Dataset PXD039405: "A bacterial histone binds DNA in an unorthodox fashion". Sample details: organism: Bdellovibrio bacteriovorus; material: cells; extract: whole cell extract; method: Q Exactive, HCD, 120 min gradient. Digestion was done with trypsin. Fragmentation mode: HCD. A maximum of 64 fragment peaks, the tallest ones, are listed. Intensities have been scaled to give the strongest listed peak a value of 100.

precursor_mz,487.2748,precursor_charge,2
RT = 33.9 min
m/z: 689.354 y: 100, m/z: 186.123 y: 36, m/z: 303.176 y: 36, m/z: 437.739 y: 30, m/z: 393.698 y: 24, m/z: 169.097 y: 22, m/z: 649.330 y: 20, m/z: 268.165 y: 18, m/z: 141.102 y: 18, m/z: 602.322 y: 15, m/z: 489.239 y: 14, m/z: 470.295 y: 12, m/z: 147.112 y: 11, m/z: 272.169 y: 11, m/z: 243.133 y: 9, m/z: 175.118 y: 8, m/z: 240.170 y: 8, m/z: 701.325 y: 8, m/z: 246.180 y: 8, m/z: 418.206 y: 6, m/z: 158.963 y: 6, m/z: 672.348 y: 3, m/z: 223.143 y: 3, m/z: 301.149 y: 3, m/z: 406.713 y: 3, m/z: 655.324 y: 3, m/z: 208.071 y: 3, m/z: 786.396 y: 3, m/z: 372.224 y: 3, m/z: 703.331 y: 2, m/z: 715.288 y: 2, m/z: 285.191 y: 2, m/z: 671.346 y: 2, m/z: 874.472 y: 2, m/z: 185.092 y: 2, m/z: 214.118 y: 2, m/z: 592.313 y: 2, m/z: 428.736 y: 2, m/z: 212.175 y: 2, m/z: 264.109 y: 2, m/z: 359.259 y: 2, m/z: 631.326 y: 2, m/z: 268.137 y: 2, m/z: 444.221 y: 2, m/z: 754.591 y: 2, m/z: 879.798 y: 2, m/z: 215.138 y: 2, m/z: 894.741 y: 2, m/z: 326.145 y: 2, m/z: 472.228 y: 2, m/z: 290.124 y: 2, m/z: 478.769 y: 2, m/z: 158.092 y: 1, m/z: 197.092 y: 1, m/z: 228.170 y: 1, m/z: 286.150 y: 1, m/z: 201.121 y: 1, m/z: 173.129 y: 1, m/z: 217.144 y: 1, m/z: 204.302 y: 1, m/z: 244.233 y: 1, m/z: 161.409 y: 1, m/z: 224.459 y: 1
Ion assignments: [(175.118, "y1"), (303.176, "y3"), (418.206, "y4"), (489.239, "y5"), (602.322, "y6"), (689.354, "y7"), (874.472, "y8"), (437.739, "y8++"), (285.191, "b2"), (372.224, "b3"), (158.092, "y1-NH3"), (286.150, "y3-NH3"), (671.346, "y7-H2O"), (428.736, "y8-H2O++"), (268.165, "b2-NH3"), (173.129, "internal-SL-CO"), (201.121, "internal-SL")]
Best hit: VK[Carbamidomethyl]SLADGAR (confidence 0.90)
Monoisotopic mass: 972.5352 Da
Error: -0.2 ppm
Explained intensity: 49%
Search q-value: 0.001
Taxon: Bdellovibrio bacteriovorus
Observed mass: 972.535 Da
Order taken from the database: G7-A8